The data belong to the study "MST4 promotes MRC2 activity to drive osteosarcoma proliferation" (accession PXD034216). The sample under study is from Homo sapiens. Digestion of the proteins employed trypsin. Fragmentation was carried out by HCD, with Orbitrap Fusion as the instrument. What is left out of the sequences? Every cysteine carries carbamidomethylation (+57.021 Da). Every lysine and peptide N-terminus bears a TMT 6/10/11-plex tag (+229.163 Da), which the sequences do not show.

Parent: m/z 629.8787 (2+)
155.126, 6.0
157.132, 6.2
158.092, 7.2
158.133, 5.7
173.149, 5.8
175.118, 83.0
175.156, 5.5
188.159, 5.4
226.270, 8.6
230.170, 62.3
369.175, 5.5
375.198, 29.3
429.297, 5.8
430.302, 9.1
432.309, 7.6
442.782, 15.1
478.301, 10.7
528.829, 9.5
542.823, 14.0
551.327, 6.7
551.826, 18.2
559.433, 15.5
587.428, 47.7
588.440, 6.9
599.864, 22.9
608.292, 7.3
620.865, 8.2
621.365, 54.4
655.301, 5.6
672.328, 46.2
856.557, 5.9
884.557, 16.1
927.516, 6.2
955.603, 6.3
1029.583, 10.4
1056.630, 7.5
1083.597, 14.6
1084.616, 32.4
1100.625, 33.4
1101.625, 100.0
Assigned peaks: y(1)-NH3 158.092 | y(1) 175.118 | intact tag 230.170 | internal PAEA 369.175 | y(3) 375.198 | b(4)(2+) 442.782 | b(5)(2+) 478.301 | b(6)(2+) 542.823 | a(1) 559.433 | b(1) 587.428 | precursor-NH3(2+) 621.365 | y(6)-NH3 655.301 | y(6) 672.328 | b(4) 884.557 | b(5) 955.603
Candidates:
* KPAEAER (70%)